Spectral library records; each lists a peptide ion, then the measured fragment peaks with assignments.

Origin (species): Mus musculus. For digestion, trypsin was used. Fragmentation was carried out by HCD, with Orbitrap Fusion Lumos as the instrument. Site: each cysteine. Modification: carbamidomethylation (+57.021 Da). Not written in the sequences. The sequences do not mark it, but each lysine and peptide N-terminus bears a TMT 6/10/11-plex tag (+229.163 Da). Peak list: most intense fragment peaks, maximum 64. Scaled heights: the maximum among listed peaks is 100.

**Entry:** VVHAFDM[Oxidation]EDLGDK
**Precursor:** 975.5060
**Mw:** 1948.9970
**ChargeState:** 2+
MZ	INTENSITY	assignment
173.149	5
176.159	4
178.199	7
178.206	5
209.103	9	internal HA
230.170	100	whole tag
237.134	10	internal VH
301.244	47	a1
308.172	9	internal VHA
328.255	5
329.239	88	b1
376.276	83	y1
400.312	18	a2
428.307	84	b2
471.199	8	internal HAFD
491.303	11	y2
537.371	31	a3
548.324	28	y3
565.366	67	b3
570.267	4
602.335	11
608.408	9	a4
636.403	44	b4
661.408	67	y4
729.856	5
755.476	18	a5
776.435	21	y5
779.391	4
783.471	18	b5
798.305	6
870.503	11	a6
887.466	7	y6-H2O
897.374	4
898.498	48	b6
900.488	20
902.477	5
905.478	15	y6
911.388	4
934.500	6
943.506	86	precursor-CH4SO++
967.994	6
981.536	8	b7-CH4SO
988.514	46	y7-CH4SO
1052.512	5	y7
1083.437	6
1103.541	21	y8-CH4SO
1110.578	7	b8-CH4SO
1167.536	4	y8
1225.604	34	b9-CH4SO
1250.610	42	y9-CH4SO
1314.608	4	y9
1321.647	46	y10-CH4SO
1338.689	6	b10-CH4SO
1385.644	5	y10
1440.694	4
1458.705	30	y11-CH4SO
1510.736	20	b12-CH4SO
1528.745	6
1557.774	15	y12-CH4SO
1656.844	6
1713.868	5
1727.880	6
1728.879	14
1730.889	15
Est. probability: 99%

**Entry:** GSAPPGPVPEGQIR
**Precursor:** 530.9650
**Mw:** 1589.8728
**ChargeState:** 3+
MZ	INTENSITY	assignment
155.082	1	internal PG
158.092	1	y1-NH3
169.134	14	internal PV-CO
175.119	6	y1
178.200	1
186.087	2	internal GQ
197.129	2	internal PV
199.108	4	internal PE-CO
227.103	4	internal PE
230.170	3	whole tag
252.134	4	internal PPG
271.177	3	y2-NH3
271.661	5
284.124	2	internal PEG
287.192	1	b1
297.120	1	internal EGQ-H2O
300.171	2
301.151	2
315.130	1	internal EGQ
320.187	2
323.208	2
334.701	2
339.693	3
346.229	3	a2
348.698	5
350.193	8	y6++
374.224	10	b2
376.276	2
383.227	2
384.188	1
397.224	2
412.183	8	internal PEGQ
417.266	14	a3
420.261	7
423.756	2
427.250	3	b3-H2O
433.298	1
439.231	2
444.258	2
445.261	75	b3
448.256	2	y8++
456.257	2	y4-NH3
473.284	20	y4
489.360	1
497.272	2
498.324	2
525.267	3	internal PEGQI
542.314	12	b4
584.315	2	y5-H2O
602.326	13	y5
604.387	1
611.372	1
668.393	9	a6
681.368	4	y6-H2O
682.352	8	y6-NH3
695.386	2
696.388	91	b6
699.378	100	y6
798.447	5	y7
864.514	4	a8
892.508	2	b8
895.499	9	y8
952.521	11	y9
1049.573	8	y10
Est. probability: 99%

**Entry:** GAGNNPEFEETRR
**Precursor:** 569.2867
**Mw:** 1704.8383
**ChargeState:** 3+
MZ	INTENSITY	assignment
120.081	13	imm. F
175.119	36	y1
178.198	6
178.204	41
199.107	11	internal PE-CO
216.637	20	y3++
227.102	11	internal PE
230.170	17	whole tag
281.158	7	y4++
287.192	7	b1
307.092	6
322.172	6
358.229	15	b2
376.275	12
415.249	20	b3
419.214	23	y6++
426.706	14
432.273	6
477.323	8
501.298	9	a4
523.749	8	y8-NH3++
529.293	73	b4
532.262	31	y8++
537.330	6
544.284	13	y4-NH3
546.320	11
561.310	7	y4
563.283	9	precursor-H2O+++
563.611	11	precursor-NH3+++
580.770	6	y9-NH3++
598.315	10
615.341	19	a5
626.309	11	b5-NH3
643.336	100	b5
644.321	12
655.315	5
663.310	7
673.326	14	y5-NH3
681.320	7
690.352	8	y5
710.333	5	y12++
738.845	6
765.855	6
766.860	6
767.356	7
774.361	8
774.864	10
775.372	24
776.367	25
777.388	9
820.394	39	y6-NH3
837.421	19	y6
841.435	10	a7
869.431	20	b7
889.406	6
906.429	7
907.418	10
931.425	9
949.437	18	y7-NH3
966.465	6	y7
1003.481	6
1046.489	24	y8-NH3
1063.517	9	y8
1145.540	7	b9
Est. probability: 99%

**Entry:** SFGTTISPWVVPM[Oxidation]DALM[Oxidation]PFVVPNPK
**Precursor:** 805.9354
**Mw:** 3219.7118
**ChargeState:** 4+
MZ	INTENSITY	assignment
167.081	4
178.201	21
184.108	4	internal PN-CO
212.103	13	internal PN
217.133	16	internal PF-CO
230.170	14	whole tag
237.168	4	y2++
245.095	9	internal PM[Oxidation]
245.128	14	internal PF
256.144	12	internal PW-CO
277.163	5
284.139	21	internal PW
317.202	4	b1
342.716	6	y4++
344.197	9	internal PFV
353.192	3
360.122	18	internal PM[Oxidation]D
371.171	5	internal SPW
376.276	13	y1
383.208	9	internal PWV
403.164	3
408.273	4
431.159	19	internal PM[Oxidation]DA
453.251	13
462.256	5
464.271	5	b2
473.328	98	y2
510.782	4
516.248	4
521.292	5	b3
544.244	12	internal PM[Oxidation]DAL
563.282	8
587.372	10	y3
598.340	5
599.286	4
604.326	5	b4-H2O
622.340	14	b4
627.281	14
679.361	5
679.405	4
679.901	11
684.424	100	y4
691.279	17	internal PM[Oxidation]DALM[Oxidation]
695.392	5	a5
705.377	12	b5-H2O
723.388	35	b5
734.442	4
736.443	6
783.493	15	y5
790.348	4
808.477	7	a6
818.461	8	b6-H2O
836.471	37	b6
895.507	6	a7
905.492	28	b7-H2O
923.503	66	b7
1126.681	14	y8
1178.643	6	a9
1206.635	15	b9
1207.637	15	b9 13C
1305.704	10	b10
1306.706	13	b10 13C
1404.772	10	b11
1405.775	12	b11 13C
Est. probability: 99%

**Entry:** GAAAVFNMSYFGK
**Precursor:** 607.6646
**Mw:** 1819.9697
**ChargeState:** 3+
MZ	INTENSITY	assignment
120.081	45	imm. F
136.076	20	imm. Y
170.092	2
178.201	17
188.159	1
223.108	6
230.170	19	whole tag
245.092	2
246.091	2	internal NM
262.119	12	internal FN
283.144	3
287.192	1	b1
298.086	2
300.190	2
315.112	4
330.234	1	a2
358.229	5	b2
373.724	2
375.230	1
376.276	17	y1
401.271	2	a3
429.266	17	b3
432.294	1
433.297	55	y2
445.154	4
456.338	3
472.308	7	a4
490.319	4
496.266	3
499.300	2
500.303	76	b4
531.268	3
562.356	2	y3-H2O
569.423	3
571.377	12	a5
579.363	1
580.366	60	y3
587.336	2
598.371	2
599.372	100	b5
620.355	2
640.460	4
691.418	1
700.419	2
718.445	5	a6
723.497	3
733.441	1
741.507	3
743.429	25	y4
746.440	39	b6
762.457	2
763.466	3
812.451	2	y5-H2O
830.461	22	y5
832.488	3	a7
860.482	37	b7
886.499	2
961.501	4	y6
991.523	4	b8
1033.532	1
1043.517	2
1060.544	11	b9-H2O
1075.546	2	y7
1078.556	3	b9
Est. probability: 99%

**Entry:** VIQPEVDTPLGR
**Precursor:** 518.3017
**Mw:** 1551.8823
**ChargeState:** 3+
MZ	INTENSITY	assignment
120.081	7
136.076	3
158.092	5	y1-NH3
171.113	2	internal LG
172.108	2
175.119	14	y1
178.198	8
178.204	33
181.097	2	internal TP-H2O
183.149	6	internal PL-CO
189.087	2
199.108	23	internal TP
201.123	3
207.667	4
209.092	4	internal PE-H2O
211.144	5	internal PL
215.103	4	internal VD
215.114	2	y2-NH3
221.642	3	y4++
227.103	23	internal PE
230.170	22	whole tag
232.140	6	y2
242.150	3	internal IQ
268.166	3	internal PLG
280.167	2
285.192	3
285.694	7
296.124	2
301.244	21	a1
326.171	3	internal PEV
328.255	3
329.239	62	b1
345.225	5	y3
376.276	9
414.328	8	a2
425.251	11	y4-NH3
441.199	3	internal PEVD
442.277	32	y4
442.323	81	b2
459.349	27
492.764	2
499.299	19
542.387	12	a3
543.325	49	y5
553.355	8	b3-NH3
570.381	100	b3
614.326	2
640.341	5	y6-H2O
651.309	3
658.352	30	y6
739.412	4	y7-H2O
740.413	5
751.452	2
757.420	22	y7
758.423	23
768.481	6	a5
779.450	4	b5-NH3
796.476	14	b5
868.452	4	y8-H2O
869.454	8
886.461	7	y8
887.464	8
983.513	6	y9
984.517	14
Est. probability: 99%